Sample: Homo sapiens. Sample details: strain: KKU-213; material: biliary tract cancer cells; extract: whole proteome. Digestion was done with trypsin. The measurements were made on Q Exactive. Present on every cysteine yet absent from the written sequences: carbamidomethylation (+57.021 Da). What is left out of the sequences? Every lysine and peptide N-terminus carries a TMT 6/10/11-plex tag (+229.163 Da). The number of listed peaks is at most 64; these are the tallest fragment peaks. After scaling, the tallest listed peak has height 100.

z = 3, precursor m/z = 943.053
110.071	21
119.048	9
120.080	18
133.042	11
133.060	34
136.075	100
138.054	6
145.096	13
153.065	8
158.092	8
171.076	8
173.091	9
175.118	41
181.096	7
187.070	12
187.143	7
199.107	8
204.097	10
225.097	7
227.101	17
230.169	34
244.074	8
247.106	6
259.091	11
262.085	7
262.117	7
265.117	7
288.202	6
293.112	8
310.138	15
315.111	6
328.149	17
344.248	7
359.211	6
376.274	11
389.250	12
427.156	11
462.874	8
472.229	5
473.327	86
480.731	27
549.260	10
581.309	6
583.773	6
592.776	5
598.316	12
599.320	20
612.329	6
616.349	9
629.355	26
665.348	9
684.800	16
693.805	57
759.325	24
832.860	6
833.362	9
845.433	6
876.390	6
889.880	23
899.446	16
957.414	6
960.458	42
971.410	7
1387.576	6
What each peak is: 133.060 [y1 +N] | 204.097 [y2 +A] | 629.355 [b3 +RQD] | 845.433 [b5 +SE] | 960.458 [b6 +D] | 480.731 [b6²⁺] | 549.260 [b7²⁺ +H] | 592.776 [b8²⁺ +S] | 693.805 [b10²⁺ +SD] | 759.325 [b11²⁺ +M] | 832.860 [b12²⁺ +F] | 889.880 [b13²⁺ +N] | 971.410 [b14²⁺ +Y] | 187.070 [y2-NH3] | 612.329 [b3-NH3] | 583.773 [b8-H2O²⁺] | 684.800 [b10-H2O²⁺] | 145.096 [internal TA-CO] | 173.091 [internal TA] | 225.097 [internal HS] | 244.074 [internal CT-H2O] | 259.091 [internal EE] | 262.085 [internal CT] | 262.117 [internal FN] | 265.117 [internal YE-CO] | 293.112 [internal YE] | 427.156 [internal DHSS] | 110.071 [H immonium] | 120.080 [F immonium] | 133.042 [C(cam) immonium] | 136.075 [Y immonium] | 230.169 [intact tag] | 833.362 [b12²⁺ 13C]
Sequence: RQDSEDHSSDMFNYEEYCTAN
P(correct): 99%
Mods: only the fixed ones | Chemical formula: C113[13C]4H168N31[15N]O46S2 | Bond coverage: 12 of 20 | From protein: Kunitz-type protease inhibitor 2 (SPINT2, O43291) | Residues: 116-136 | Protein's organism: Homo sapiens | Measured neutral mass: 2826.137 Da | Termini: one end was not made by the enzyme | Order not fixed by the main ion series: R1-D3, S4-E5, S9-D10, E15-T19